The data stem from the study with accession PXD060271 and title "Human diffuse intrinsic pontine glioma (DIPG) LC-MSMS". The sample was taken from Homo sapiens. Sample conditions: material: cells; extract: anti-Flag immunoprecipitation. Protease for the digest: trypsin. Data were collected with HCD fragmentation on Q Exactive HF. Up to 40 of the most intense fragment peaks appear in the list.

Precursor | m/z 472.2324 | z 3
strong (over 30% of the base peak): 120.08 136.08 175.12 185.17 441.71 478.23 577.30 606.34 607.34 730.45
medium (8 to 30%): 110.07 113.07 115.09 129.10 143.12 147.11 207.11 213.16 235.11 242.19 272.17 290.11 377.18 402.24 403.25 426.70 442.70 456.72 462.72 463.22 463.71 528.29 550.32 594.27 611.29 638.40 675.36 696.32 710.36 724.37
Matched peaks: {"y1 +R": 175.12, "y3 +SD": 377.18, "y4 +T": 478.23, "y5 +V": 577.30, "y6 +F": 724.37, "b4": 594.27, "immonium F": 120.08}
Sequence: [Carbamidomethyl]-M[Oxidation]KFNPFVTSDR
Certainty: low
Alternative assignments: M[Oxidation]K[Carbamidomethyl]FNPFVTSDR (very low)
The site of the modification is ambiguous.
Neutral mass: 1413.675 Da